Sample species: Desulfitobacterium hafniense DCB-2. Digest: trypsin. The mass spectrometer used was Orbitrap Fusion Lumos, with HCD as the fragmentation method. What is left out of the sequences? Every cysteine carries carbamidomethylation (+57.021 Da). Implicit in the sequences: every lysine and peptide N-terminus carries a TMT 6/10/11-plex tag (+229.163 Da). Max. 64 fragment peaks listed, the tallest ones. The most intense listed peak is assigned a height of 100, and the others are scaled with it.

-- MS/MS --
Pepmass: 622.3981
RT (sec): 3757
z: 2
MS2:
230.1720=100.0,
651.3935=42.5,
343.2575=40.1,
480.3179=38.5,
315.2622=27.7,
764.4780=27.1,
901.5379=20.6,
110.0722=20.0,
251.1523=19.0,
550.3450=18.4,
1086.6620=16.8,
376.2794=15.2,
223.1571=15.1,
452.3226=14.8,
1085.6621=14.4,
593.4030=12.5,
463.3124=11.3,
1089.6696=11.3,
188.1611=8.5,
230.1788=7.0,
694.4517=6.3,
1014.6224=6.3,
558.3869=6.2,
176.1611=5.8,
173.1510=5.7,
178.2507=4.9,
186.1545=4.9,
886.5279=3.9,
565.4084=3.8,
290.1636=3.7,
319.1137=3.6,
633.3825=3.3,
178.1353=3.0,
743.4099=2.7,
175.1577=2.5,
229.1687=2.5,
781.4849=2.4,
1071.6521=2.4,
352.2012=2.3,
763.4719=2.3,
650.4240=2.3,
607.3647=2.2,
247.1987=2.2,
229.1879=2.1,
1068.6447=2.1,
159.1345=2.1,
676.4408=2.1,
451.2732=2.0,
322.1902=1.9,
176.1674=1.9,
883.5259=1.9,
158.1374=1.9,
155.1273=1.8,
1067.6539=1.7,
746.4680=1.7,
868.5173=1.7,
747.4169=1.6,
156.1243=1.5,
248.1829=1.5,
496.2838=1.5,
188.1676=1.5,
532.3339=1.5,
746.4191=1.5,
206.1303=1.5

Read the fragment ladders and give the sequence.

The precursor at m/z 622.3981, charge 2+, has a neutral mass of 1242.782 Da.

Here is the y series, read from the C-terminus and starting from water plus a proton (19.018):
y1 376.2794: +357.2616 = K(+229.16)
y2 463.3124: +87.0330 = S
y3 550.3450: +87.0326 = S
y4 651.3935: +101.0485 = T
y5 764.4780: +113.0845 = L/I
y6 901.5379: +137.0599 = H
Going from the last y ion to the whole peptide (MH+): 342.25 = L/I with the terminal +229.16

b ions in order from the N-terminus, measured from a proton (1.007):
b1 343.2575: +342.2502 = L/I with the terminal +229.16
b2 480.3179: +137.0604 = H
b3 593.4030: +113.0851 = L/I
b4 694.4517: +101.0487 = T
b5 781.4849: +87.0332 = S
b6 868.5173: +87.0324 = S
MH+ less water exceeds the last b ion by 357.26, corresponding to K(+229.16)

Peptide matched to the spectrum: LHLTSSK, computed mass 1242.770 Da. The mass differences alone cannot distinguish L from I.

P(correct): 99%
Assignments: 376.2794 -> y1, 463.3124 -> y2, 550.3450 -> y3, 651.3935 -> y4, 764.4780 -> y5, 901.5379 -> y6, 451.2732 -> y6(2+), 343.2575 -> b1, 480.3179 -> b2, 593.4030 -> b3, 694.4517 -> b4, 781.4849 -> b5, 868.5173 -> b6, 532.3339 -> y3-H2O, 633.3825 -> y4-H2O, 746.4680 -> y5-H2O, 883.5259 -> y6-H2O, 676.4408 -> b4-H2O, 763.4719 -> b5-H2O, 315.2622 -> a1, 452.3226 -> a2, 565.4084 -> a3, 223.1571 -> int. HL-CO, 251.1523 -> int. HL, 352.2012 -> int. HLT, 110.0722 -> imm(H), 230.1720 -> intact tag